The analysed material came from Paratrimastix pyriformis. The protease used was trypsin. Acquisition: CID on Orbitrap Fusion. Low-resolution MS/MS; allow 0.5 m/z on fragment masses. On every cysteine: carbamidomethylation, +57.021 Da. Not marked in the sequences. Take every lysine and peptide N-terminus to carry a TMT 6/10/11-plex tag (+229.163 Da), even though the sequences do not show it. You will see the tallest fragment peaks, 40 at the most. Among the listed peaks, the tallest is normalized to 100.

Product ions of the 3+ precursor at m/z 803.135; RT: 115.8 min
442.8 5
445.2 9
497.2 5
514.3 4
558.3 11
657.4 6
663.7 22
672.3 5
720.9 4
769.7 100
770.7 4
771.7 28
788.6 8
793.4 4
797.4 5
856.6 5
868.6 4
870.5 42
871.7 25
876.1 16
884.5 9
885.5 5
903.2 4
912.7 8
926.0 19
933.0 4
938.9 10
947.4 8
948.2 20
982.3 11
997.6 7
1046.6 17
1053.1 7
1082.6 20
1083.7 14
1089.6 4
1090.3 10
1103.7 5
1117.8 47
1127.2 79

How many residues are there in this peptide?
The peptide is 22 residues long.

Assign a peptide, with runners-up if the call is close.
  SGAIVGGLLATRPDVVSAPIER | 99%

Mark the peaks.
mz,ion
514.3,y4
672.3,y6
870.5,y8
1082.6,y10
876.1,y17^2+
926.0,y18^2+
982.3,y19^2+
1046.6,y21^2+
445.2,b3
558.3,b4
657.4,b5
884.5,b8
997.6,b9
663.7,b12^2+
769.7,b14^2+
868.6,b16^2+
497.2,y4-17
885.5,b8 13C
1083.7,y10 13C

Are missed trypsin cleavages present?
No site was missed.

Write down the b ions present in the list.
b3, b4, b5, b8, b9, b12, b14 and b16.